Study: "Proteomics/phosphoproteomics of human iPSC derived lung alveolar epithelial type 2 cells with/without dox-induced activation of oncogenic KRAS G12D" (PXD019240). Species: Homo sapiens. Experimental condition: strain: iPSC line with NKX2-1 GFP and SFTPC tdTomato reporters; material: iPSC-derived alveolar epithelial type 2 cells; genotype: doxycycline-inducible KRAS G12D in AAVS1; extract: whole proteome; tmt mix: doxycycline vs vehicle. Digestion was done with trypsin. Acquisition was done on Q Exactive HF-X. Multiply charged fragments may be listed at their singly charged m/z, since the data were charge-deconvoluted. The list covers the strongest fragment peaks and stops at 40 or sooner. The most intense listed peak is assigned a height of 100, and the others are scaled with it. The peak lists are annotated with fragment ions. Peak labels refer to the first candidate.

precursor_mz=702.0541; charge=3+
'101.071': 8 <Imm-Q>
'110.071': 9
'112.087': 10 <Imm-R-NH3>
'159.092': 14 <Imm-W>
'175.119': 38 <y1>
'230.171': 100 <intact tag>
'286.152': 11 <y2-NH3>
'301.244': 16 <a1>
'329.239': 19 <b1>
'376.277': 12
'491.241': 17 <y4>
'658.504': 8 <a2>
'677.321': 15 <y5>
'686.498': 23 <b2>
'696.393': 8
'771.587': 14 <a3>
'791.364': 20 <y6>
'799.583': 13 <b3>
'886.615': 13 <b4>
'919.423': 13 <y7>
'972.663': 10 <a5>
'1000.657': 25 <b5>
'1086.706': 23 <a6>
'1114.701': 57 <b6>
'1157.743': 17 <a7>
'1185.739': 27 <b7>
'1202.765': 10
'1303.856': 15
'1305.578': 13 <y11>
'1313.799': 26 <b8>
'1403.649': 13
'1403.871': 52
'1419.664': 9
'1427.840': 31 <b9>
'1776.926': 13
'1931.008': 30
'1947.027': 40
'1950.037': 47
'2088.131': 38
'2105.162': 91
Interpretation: [+229.1629]-VK[+229.1629]LSNNAQNWGMQR
Confidence: very strong
Mods: a TMT 6/10/11-plex tag on the N-terminus and a TMT 6/10/11-plex tag on K2
Error: -0.4 ppm
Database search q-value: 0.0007
Protein match: Bifunctional 3'-phosphoadenosine 5'-phosphosulfate synthase 1 (PAPSS1, O43252)
Protein positions: 11-24
Species: Homo sapiens
Observed mass: 2103.140 Da
Order not fixed by the main ion series: G11-Q13